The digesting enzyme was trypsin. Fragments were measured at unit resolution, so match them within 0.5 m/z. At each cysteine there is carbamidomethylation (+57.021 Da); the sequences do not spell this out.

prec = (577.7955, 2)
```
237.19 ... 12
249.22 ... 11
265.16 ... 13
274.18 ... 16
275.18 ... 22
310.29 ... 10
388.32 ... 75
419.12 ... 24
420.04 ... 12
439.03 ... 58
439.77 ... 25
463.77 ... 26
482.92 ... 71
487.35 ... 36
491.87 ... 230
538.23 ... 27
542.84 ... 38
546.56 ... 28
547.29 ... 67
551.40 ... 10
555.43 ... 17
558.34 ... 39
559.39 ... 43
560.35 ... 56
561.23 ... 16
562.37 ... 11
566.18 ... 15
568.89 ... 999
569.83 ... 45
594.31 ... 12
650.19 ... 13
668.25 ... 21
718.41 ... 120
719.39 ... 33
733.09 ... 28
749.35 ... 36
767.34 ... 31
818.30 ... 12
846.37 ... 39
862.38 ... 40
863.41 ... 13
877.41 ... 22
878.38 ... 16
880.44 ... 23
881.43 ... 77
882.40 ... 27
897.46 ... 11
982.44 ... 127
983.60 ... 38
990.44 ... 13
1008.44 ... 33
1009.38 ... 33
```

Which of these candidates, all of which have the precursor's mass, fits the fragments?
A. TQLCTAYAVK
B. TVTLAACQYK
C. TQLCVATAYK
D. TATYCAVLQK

Choose D, TATYCAVLQK. In terms of matched b and y ions, the counts are 2 for A, 2 for B, 2 for C and 13 for D.

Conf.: secure, 99%
Annotation: 275.18 y2, 388.32 y3, 487.35 y4, 558.34 y5, 718.41 y6, 881.43 y7, 982.44 y8, 491.87 y8++, 668.25 b6, 767.34 b7, 880.44 b8, 1008.44 b9, 419.12 b4-H2O, 749.35 b7-H2O, 862.38 b8-H2O, 568.89 precursor-H2O++, 719.39 y6 isotope, 882.40 y7 isotope, 983.60 y8 isotope